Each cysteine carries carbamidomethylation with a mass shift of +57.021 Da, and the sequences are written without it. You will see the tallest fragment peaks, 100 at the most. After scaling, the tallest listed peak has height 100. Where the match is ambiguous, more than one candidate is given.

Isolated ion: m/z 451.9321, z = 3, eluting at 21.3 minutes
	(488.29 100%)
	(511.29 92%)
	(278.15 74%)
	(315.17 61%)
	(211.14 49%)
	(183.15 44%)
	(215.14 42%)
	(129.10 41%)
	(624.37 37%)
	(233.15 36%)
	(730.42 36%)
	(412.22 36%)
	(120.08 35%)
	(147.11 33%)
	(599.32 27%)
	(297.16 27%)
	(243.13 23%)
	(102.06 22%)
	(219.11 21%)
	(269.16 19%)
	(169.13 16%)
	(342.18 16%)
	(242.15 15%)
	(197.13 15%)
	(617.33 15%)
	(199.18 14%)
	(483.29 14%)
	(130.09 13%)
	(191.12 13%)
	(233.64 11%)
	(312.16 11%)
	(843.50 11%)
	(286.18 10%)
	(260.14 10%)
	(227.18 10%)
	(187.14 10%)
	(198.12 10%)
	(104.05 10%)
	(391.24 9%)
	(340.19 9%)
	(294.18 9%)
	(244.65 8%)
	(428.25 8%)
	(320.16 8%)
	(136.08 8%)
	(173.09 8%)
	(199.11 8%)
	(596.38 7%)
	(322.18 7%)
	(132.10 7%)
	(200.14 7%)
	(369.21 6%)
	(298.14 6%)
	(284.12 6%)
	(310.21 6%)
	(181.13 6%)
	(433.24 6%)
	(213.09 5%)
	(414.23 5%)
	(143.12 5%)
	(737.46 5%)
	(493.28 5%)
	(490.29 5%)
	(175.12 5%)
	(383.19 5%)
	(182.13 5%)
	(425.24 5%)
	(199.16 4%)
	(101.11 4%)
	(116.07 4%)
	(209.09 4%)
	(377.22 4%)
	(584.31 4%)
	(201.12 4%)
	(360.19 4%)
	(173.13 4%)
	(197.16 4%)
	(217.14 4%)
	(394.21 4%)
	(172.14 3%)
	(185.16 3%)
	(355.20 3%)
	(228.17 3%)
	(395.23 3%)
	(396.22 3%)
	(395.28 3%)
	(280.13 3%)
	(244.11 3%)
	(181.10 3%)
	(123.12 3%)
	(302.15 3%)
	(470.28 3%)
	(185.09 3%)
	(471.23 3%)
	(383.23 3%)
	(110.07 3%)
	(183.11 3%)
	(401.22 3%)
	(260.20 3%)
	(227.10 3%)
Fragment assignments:
  488.29 y4
  511.29 b5
  278.15 y2
  315.17 b3
  211.14 internal PI
  183.15 internal PI-CO
  215.14 internal LE-CO
  129.10 y1-H2O
  624.37 b6
  730.42 y6
  412.22 b4
  147.11 y1
  599.32 y5-H2O
  297.16 b3-H2O
  243.13 internal LE
  102.06 imm. E
  169.13 internal PV-CO
  342.18 internal PIM
  197.13 internal PV
  617.33 y5
  199.18 internal LL-CO
  483.29 a5
  130.09 y1-NH3
  312.16 internal DPV
  843.50 y7
  260.14 y2-H2O
  227.18 internal LL
  104.05 imm. M
  391.24 y3
  340.19 internal LEP
  244.65 y4++
  199.11 internal EP-CO
  596.38 a6
  322.18 internal LEP-H2O
  200.14 b2
  298.14 b3-NH3
  284.12 internal ADP
  310.21 internal PVL
  213.09 internal DP
  737.46 b7
  493.28 b5-H2O
  383.19 internal ADPV
  182.13 b2-H2O
  425.24 b8-NH3++
  101.11 a1
  209.09 internal EP-H2O
  394.21 b4-H2O
  172.14 a2
  470.28 y4-H2O
  185.09 internal DP-CO
  471.23 internal EPIM
  183.11 b2-NH3
  227.10 internal EP
Top hit: KADPVLLEPIMK (prob. 99%)
Modified residues: none
Calculated monoisotopic mass: 1352.7738 Da
Explained intensity: 75%
Backbone bonds with an ion: 10 of 11
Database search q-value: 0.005
Protein: Elongation factor G (fusA, A0AAI9K5W8)
Neutral mass: 1352.774 Da
Peptide ends: one end was not made by the enzyme
Residues whose order the peaks leave open: K1-A2

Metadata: Proteins were proteolysed with trypsin. MS instrument: Q Exactive | fragmentation: HCD.